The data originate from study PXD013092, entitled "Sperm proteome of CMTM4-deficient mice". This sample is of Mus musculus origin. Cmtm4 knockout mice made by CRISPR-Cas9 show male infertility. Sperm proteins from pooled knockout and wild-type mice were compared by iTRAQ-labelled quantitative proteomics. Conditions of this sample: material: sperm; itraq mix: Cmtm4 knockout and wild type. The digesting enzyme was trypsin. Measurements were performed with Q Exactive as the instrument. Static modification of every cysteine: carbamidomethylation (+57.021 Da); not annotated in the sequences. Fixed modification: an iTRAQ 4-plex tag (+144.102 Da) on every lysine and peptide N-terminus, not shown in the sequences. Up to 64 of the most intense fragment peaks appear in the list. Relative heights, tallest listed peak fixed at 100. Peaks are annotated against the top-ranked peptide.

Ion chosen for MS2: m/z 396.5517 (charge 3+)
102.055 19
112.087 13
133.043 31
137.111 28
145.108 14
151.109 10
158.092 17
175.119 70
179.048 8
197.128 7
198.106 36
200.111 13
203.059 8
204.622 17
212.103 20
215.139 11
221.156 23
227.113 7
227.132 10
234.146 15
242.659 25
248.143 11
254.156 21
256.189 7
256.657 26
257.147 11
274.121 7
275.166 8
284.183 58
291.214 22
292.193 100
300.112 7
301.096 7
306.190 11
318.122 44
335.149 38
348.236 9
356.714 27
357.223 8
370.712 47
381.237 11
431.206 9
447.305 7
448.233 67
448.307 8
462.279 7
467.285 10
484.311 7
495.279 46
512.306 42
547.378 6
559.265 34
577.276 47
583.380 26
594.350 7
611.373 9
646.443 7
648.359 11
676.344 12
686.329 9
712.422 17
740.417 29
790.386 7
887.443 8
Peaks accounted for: 175.119 -> y1, 335.149 -> y2, 448.233 -> y3, 577.276 -> y4, 676.344 -> y5, 790.386 -> y6, 887.443 -> y7, 151.109 -> b1 2+, 512.306 -> b3, 256.657 -> b3 2+, 611.373 -> b4, 306.190 -> b4 2+, 740.417 -> b5, 370.712 -> b5 2+, 158.092 -> y1-NH3, 318.122 -> y2-NH3, 431.206 -> y3-NH3, 559.265 -> y4-H2O, 381.237 -> b2-NH3, 495.279 -> b3-NH3, 248.143 -> b3-NH3 2+, 594.350 -> b4-NH3, 484.311 -> a3, 583.380 -> a4, 712.422 -> a5, 212.103 -> int PN, 274.121 -> int LC, 102.055 -> immonium E, 112.087 -> immonium R-NH3, 133.043 -> immonium C(cam), 145.108 -> cleaved tag
Best hit: RPNVELCR, probability 99%
Modified residues: only the fixed ones | Elemental formula: C46[13C]3H86N17[15N]O14S | Monoisotopic mass: 1186.6363 Da | Explained intensity: 58% | Bond coverage: 7 of 7 | Residues the ladder does not order: none